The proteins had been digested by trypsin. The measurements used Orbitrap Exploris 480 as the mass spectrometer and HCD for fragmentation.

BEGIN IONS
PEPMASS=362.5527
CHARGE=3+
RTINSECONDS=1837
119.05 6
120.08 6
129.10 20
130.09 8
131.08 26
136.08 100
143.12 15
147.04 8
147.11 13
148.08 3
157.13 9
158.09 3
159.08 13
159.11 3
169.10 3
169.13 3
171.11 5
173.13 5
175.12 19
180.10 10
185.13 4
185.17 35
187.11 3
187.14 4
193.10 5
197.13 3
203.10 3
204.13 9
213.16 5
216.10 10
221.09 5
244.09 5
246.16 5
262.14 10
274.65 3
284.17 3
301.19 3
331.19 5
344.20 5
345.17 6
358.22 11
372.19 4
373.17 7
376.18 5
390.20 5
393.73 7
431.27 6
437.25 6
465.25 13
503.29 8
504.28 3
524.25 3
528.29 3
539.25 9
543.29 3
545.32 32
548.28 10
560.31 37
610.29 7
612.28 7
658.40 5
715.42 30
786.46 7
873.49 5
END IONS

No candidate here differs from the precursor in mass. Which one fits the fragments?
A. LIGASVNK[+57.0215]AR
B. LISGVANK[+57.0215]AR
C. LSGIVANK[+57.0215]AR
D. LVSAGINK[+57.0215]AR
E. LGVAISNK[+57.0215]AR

LVSAGINK[+57.0215]AR, labeled D. Matched b and y fragment ions: 4 for A, 6 for B, 6 for C, 12 for D and 5 for E.

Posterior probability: 90%
Fragment assignments: 185.17 -> a2, 545.32 -> y4, 715.42 -> y6, 175.12 -> y1, 358.22 -> y6^2, 216.10 -> internal-SAG, 786.46 -> y7, 393.73 -> y7^2, 431.27 -> y3, 437.25 -> y8^2, 658.40 -> y5, 246.16 -> y2, 213.16 -> b2, 873.49 -> y8, 158.09 -> y1-NH3, 528.29 -> y4-NH3